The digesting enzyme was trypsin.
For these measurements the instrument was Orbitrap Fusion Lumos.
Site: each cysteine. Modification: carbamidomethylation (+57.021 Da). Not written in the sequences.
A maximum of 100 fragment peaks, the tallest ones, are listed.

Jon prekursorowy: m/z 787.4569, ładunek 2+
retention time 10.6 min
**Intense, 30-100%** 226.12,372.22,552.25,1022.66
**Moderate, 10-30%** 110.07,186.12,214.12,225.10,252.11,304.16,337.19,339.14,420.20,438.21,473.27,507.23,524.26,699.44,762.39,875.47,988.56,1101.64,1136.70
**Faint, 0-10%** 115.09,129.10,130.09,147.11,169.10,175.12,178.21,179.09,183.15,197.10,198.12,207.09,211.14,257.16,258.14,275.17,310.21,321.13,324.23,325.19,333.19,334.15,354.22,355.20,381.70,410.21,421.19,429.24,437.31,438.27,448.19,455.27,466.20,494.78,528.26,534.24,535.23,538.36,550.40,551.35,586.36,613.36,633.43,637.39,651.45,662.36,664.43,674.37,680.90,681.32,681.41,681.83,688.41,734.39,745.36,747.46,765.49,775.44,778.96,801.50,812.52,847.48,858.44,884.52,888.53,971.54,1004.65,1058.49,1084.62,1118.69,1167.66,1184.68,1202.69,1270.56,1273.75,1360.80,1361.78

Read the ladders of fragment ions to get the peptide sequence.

The precursor is at m/z 787.4569, its charge is 2+, and its neutral mass is 1572.899 Da.

y ladder from the C-terminus, baseline water + proton = 19.018:
y1 147.11: +128.09 = K
y2 275.17: +128.06 = Q
y3 372.22: +97.05 = P
y4 473.27: +101.05 = T
y5 586.36: +113.09 = L/I
y6 699.44: +113.08 = L/I
y7 812.52: +113.08 = L/I
y9 1022.66: +210.14 = a gap, perhaps L/I + P
y10 1136.70: +114.04 = N
y11 1273.75: +137.05 = H
Gap from the last y ion to MH+: 300.16 = a stretch of undetermined residues

Take a proton (1.007) as the start and read the b series from the N-terminus:
b2 214.12: +213.11 = a gap, perhaps G + R, or N + V
b4 438.21: +224.09 = a gap, perhaps H + S
b5 552.25: +114.04 = N
b7 762.39: +210.14 = a gap, perhaps L/I + P
b8 875.47: +113.08 = L/I
b9 988.56: +113.09 = L/I
b10 1101.64: +113.08 = L/I
b11 1202.69: +101.05 = T
Step from the final b ion to the whole peptide (MH+ - H2O): 353.21 = a stretch of undetermined residues

Across the two ladders, b 214.12 to the complement of y 1273.75: 87.04 = S

Partial sequence: <gap 213.11>SHN<gap 210.14>LLLTPQK. L = Leu or Ile.

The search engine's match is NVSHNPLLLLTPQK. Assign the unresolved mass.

213.11 Da is NV, whose residues add up to 213.111.
210.14 Da is PL, whose residues add up to 210.137.
Total: 1572.899 Da calculated, 1572.899 Da from the precursor.

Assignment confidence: 99%
Ion assignments: y1 at 147.11, y2 at 275.17, y3 at 372.22, y4 at 473.27, y5 at 586.36, y6 at 699.44, y7 at 812.52, y9 at 1022.66, y10 at 1136.70, y11 at 1273.75, y11^2 at 637.39, y12 at 1360.80, y12^2 at 680.90, b2 at 214.12, b4 at 438.21, b5 at 552.25, b7 at 762.39, b7^2 at 381.70, b8 at 875.47, b9 at 988.56, b9^2 at 494.78, b10 at 1101.64, b11 at 1202.69, y1-18 at 129.10, y1-17 at 130.09, y2-18 at 257.16, y2-17 at 258.14, y3-18 at 354.22, y3-17 at 355.20, y9-18 at 1004.65, y10-18 at 1118.69, b4-18 at 420.20, b4-17 at 421.19, b5-18 at 534.24, b5-17 at 535.23, b7-17 at 745.36, b8-17 at 858.44, b9-17 at 971.54, b10-17 at 1084.62, b11-18 at 1184.68, a2 at 186.12, a4 at 410.21, a5 at 524.26, a7 at 734.39, a8 at 847.48, internal-PL-28 at 183.15, internal-SH-28 at 197.10, internal-PQ-28 at 198.12, internal-SH-18 at 207.09, internal-PL at 211.14, internal-SH at 225.10, internal-PQ at 226.12, internal-HN at 252.11, internal-SHN-18 at 321.13, internal-PLL at 324.23, internal-NPL at 325.19, internal-SHN at 339.14, internal-PLLL at 437.31, internal-NPLL at 438.27, internal-PLLLL at 550.40, internal-PLLLLT at 651.45, imm H at 110.07